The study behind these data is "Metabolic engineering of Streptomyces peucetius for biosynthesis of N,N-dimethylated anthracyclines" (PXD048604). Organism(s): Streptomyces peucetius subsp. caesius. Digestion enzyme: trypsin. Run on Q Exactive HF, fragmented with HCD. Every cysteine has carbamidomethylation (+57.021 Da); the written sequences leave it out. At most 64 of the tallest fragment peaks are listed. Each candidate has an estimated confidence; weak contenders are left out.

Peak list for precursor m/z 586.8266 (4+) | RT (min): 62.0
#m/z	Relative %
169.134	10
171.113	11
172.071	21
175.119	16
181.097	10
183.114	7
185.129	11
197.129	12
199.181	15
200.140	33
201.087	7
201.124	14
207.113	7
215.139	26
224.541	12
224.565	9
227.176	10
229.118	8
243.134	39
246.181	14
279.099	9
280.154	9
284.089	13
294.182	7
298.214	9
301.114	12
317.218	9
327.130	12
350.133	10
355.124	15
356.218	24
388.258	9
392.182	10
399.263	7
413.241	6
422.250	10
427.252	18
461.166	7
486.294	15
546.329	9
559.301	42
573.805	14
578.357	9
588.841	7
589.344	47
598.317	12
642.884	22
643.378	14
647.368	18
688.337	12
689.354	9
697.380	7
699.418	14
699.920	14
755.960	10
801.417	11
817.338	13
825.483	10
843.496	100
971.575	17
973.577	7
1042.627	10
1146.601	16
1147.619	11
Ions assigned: b2 at 172.071, y2 at 246.181, b3-NH3 at 284.089, int. LAL at 298.214, b3 at 301.114, y3 at 317.218, int. AYD at 350.133, b4-NH3 at 355.124, int. LLE at 356.218, y4 at 388.258, int. YDL at 392.182, y9-H2O++ at 413.241, y9++ at 422.250, int. ALLE at 427.252, y10++ at 486.294, y6 at 546.329, y12++ at 578.357, y13++ at 642.884, y7 at 647.368, y14++ at 699.418, y14++ iso1 at 699.920, y15++ at 755.960, b8-NH3 at 817.338, y9-H2O at 825.483, y9 at 843.496, y10 at 971.575, y11 at 1042.627
Call: GNEAYDLALLELAKPVTGTAAVK
Match probability: 99%
Runners-up: nothing close
Calculated mass: 2343.2686 Da
Precursor error: +3.7 ppm
Share of listed intensity explained: 46%
Cleavages seen: 14 of 22
Order not shown by the fragments: G1-N2, A4-A8, P15-V16, G18-T19, V22-K23